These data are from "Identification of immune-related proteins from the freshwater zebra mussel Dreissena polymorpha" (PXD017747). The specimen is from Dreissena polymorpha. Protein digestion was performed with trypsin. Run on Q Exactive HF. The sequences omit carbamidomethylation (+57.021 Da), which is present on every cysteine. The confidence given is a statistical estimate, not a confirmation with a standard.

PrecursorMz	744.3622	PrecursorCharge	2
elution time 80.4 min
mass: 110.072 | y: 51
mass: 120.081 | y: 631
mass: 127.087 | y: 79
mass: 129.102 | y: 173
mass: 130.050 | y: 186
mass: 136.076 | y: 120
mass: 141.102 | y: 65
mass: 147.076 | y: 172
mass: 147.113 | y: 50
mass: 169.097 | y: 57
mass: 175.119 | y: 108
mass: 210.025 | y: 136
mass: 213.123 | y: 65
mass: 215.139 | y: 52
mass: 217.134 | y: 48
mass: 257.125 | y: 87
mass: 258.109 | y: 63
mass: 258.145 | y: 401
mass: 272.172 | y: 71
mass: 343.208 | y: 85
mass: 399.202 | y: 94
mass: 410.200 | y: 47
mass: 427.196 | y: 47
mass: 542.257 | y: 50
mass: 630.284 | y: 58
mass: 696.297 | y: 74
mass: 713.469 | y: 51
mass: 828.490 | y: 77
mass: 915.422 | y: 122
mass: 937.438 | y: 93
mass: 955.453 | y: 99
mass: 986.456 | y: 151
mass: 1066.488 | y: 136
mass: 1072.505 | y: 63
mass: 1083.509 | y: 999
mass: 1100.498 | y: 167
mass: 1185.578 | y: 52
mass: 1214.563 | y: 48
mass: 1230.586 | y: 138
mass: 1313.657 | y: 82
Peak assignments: {"147.08": "y(1)", "915.42": "y(7)", "986.46": "y(8)", "1083.51": "y(9)", "1230.59": "y(10)", "258.15": "b(3)", "1100.50": "b(10)", "130.05": "y(1)-NH3", "257.13": "y(2)-H2O", "258.11": "y(2)-NH3", "1066.49": "y(9)-NH3", "1072.51": "a(10)", "141.10": "PA-CO internal", "169.10": "PA internal", "696.30": "PANYVE[+21.9819] internal", "120.08": "imm. F", "136.08": "imm. Y"}
Peptide: SGLFPANYVELQQ with a sodium ion in place of a proton (+21.982 Da) (unlocalised) (0.90)
Source protein: SH3 domain-containing protein (DPMN_053026, A0A9D4CMY5) | Position in protein: 551-563 | Neutral mass: 1486.710 Da